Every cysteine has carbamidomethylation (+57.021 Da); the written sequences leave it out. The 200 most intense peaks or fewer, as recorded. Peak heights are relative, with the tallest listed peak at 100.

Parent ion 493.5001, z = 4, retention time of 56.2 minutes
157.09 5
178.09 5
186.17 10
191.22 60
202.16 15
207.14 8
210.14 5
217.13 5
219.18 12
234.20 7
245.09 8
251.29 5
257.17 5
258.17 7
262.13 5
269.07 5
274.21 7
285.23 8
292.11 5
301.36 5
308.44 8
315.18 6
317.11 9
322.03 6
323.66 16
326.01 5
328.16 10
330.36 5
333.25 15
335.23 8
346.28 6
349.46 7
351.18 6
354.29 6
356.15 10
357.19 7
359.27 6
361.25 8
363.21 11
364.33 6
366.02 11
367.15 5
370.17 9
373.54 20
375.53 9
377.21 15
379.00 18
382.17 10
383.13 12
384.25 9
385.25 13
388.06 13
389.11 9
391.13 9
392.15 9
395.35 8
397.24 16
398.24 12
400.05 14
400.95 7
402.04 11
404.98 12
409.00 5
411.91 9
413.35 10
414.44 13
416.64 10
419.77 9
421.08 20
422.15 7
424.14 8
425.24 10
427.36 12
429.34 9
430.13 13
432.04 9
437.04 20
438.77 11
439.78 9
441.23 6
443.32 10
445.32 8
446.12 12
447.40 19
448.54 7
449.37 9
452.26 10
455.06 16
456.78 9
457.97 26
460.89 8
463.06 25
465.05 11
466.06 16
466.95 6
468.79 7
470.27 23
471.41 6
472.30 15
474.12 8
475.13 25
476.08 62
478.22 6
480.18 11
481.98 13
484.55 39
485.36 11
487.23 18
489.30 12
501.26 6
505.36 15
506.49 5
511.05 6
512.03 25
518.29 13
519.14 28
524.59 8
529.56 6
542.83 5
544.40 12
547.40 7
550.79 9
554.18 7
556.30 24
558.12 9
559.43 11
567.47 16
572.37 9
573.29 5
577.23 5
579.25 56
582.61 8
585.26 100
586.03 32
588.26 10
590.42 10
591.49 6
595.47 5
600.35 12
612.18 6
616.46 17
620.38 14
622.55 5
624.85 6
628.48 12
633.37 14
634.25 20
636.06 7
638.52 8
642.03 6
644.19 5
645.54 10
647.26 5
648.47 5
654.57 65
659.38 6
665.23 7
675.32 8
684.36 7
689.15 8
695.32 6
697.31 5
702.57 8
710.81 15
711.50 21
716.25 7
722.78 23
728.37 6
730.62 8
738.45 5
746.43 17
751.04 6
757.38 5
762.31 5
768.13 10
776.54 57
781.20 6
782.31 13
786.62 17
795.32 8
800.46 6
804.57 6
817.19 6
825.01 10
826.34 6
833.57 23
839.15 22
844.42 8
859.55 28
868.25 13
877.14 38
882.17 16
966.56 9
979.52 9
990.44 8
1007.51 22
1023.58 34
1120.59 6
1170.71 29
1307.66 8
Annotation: 377.21 y3 +TEK | 505.36 y4 +K | 633.37 y5 +Q | 746.43 y6 +L | 966.56 y8 +GY | 1023.58 y9 +G | 1170.71 y10 +F | 1307.66 y11 +H | 654.57 y11 2+ | 710.81 y12 2+ +L | 776.54 y13 2+ +M | 833.57 y14 2+ +N | 877.14 y15 2+ +S | 585.26 y15 3+ | 219.18 b2 +AF | 258.17 y2-H2O | 191.22 a2 | 506.49 y4 isotope
Ranking:
- AFSNMLHFGGYLQKTEK (prob. 99%)
Modifications: none
Calculated mass: 1969.9720 Da
Mass error: -0.4 ppm
Source protein: Troponin T, cardiac muscle isoform X2 (TNNT2, A0ABM5G6F5)
Residues: 204-220
Species: Pogona vitticeps
Measured neutral mass: 1969.971 Da
Order taken from the database: A1-F2, G10-Y11, T15-K17

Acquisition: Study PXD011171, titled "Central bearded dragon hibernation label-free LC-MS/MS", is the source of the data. Organism of origin: Pogona vitticeps. For digestion, trypsin was used. The experiment used Orbitrap Fusion Lumos as its mass spectrometer. Fragment m/z values are accurate only to about 0.5.